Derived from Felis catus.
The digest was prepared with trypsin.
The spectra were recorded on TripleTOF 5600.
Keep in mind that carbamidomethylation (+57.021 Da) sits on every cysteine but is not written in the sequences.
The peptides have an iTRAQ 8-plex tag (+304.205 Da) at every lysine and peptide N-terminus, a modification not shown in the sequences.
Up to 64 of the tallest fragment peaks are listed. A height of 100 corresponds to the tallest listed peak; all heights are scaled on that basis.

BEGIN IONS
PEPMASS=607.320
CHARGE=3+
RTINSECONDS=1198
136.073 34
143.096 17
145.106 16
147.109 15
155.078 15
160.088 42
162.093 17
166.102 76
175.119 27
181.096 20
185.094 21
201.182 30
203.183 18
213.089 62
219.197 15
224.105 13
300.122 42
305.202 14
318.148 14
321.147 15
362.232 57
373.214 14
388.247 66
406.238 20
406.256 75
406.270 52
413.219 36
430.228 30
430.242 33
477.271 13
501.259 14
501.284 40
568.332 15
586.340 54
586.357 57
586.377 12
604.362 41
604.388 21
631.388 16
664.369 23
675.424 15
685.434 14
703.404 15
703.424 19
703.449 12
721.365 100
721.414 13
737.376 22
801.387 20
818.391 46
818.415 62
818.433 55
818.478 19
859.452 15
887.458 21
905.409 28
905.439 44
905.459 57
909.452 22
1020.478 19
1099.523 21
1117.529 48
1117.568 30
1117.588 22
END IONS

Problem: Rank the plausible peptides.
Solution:
1. TPTVPDSPGYAGPTR: very strong, 99%

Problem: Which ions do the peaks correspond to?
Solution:
imm Y: 136.07
y1: 175.12
PGY internal: 318.15
y3: 373.21
b1: 406.26
y4-NH3: 413.22
y4: 430.24
y5: 501.28
b3-H2O: 586.36
b3: 604.36
b4: 703.42
y7: 721.37
y8-NH3: 801.39
y8: 818.42
y9: 905.44
y10: 1020.48
y11-H2O: 1099.52
y11: 1117.53

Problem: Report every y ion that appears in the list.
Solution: y1, y3, y4, y5, y7, y8, y9, y10 and y11.

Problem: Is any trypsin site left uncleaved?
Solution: It has none.

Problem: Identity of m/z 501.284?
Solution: The ion y5 accounts for m/z 501.284: the last 5 residues (AGPTR), charge 1+.